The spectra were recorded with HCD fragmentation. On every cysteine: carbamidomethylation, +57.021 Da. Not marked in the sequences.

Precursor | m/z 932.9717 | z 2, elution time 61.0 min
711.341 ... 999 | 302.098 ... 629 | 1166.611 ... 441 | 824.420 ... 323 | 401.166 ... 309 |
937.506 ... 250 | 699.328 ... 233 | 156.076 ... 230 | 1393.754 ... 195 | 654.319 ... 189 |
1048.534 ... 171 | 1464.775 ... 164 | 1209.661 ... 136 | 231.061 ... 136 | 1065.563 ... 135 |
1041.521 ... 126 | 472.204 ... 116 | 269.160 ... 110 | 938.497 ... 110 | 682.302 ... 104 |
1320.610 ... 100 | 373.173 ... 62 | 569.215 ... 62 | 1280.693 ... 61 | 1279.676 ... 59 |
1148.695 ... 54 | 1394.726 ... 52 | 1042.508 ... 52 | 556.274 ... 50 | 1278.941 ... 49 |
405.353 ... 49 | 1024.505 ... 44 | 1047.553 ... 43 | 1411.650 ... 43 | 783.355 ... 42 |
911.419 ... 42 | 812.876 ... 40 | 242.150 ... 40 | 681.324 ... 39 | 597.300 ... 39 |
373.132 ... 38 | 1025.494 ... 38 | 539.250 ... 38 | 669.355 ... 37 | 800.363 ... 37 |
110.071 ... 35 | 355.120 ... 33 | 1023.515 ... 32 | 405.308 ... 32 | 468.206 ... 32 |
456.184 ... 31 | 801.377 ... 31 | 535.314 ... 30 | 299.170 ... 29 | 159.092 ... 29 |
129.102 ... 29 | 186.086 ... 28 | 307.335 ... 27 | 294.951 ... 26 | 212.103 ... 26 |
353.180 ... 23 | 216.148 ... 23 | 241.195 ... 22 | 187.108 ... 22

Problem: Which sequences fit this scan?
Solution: DDAVANLTQLIGGAQELH, 99%

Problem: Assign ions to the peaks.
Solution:
110.071	immonium H
156.076	y1
186.086	int. AN
231.061	b2
242.150	int. QL
269.160	y2
299.170	int. ANL
302.098	b3
373.173	a4
401.166	b4
472.204	b5
569.215	b6-NH3
597.300	y5
654.319	y6
681.324	b7-H2O
682.302	b7-NH3
699.328	b7
711.341	y7
783.355	b8-NH3
824.420	y8
937.506	y9
1023.515	b10-H2O
1041.521	b10
1047.553	y10-H2O
1048.534	y10-NH3
1065.563	y10
1166.611	y11
1393.754	y13
1464.775	y14

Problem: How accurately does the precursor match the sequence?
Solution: Theory gives m/z 932.9736; the error is then -2.0 ppm.

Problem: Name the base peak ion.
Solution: m/z 711.341 is assigned as y7, that is, the last 7 residues (GGAQELH), charge 1+.

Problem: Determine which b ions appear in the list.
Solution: b2, b3, b4, b5, b7 and b10.

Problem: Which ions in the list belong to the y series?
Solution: y1, y2, y5, y6, y7, y8, y9, y10, y11, y13 and y14.